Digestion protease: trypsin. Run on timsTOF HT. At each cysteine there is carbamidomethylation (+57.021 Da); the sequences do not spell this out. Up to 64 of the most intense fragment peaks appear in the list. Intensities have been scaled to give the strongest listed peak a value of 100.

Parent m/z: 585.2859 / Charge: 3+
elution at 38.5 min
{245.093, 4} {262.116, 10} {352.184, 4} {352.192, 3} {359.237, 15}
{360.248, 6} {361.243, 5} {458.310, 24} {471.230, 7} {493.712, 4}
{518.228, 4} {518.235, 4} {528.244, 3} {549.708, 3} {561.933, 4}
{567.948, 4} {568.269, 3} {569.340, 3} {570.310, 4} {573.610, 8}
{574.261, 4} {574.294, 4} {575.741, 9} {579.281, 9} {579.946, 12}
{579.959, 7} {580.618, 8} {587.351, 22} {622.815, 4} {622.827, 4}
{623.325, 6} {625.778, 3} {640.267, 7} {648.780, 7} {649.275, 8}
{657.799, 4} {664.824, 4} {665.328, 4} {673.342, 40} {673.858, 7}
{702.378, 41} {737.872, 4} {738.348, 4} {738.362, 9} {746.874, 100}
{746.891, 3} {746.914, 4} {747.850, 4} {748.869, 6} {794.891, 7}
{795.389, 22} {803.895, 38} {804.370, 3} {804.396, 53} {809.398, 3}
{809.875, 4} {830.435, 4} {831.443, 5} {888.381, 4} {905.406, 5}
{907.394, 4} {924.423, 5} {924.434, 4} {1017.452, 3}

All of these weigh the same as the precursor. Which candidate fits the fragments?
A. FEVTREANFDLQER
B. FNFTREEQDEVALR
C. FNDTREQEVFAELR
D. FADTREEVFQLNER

FNFTREEQDEVALR, choice B. Matching b and y ions: 1 for A, 13 for B, 3 for C and 1 for D.

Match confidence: 0.99
Explained peaks:
* 245.093 = b2-NH3
* 262.116 = b2
* 359.237 = y3
* 458.310 = y4
* 518.228 = b8-NH3²⁺
* 569.340 = y5-H2O
* 575.741 = b9-NH3²⁺
* 579.281 = parent-H2O³⁺
* 587.351 = y5
* 622.815 = y10²⁺
* 640.267 = b10-NH3²⁺
* 648.780 = b10²⁺
* 664.824 = y11-NH3²⁺
* 665.328 = y11-NH3²⁺ M+1
* 673.342 = y11²⁺
* 702.378 = y6
* 737.872 = y12-H2O²⁺
* 738.362 = y12-NH3²⁺
* 746.874 = y12²⁺
* 794.891 = y13-H2O²⁺
* 795.389 = b6
* 803.895 = y13²⁺
* 804.396 = y13²⁺ M+1
* 830.435 = y7
* 831.443 = y7 M+1
* 907.394 = b7-NH3
* 924.423 = b7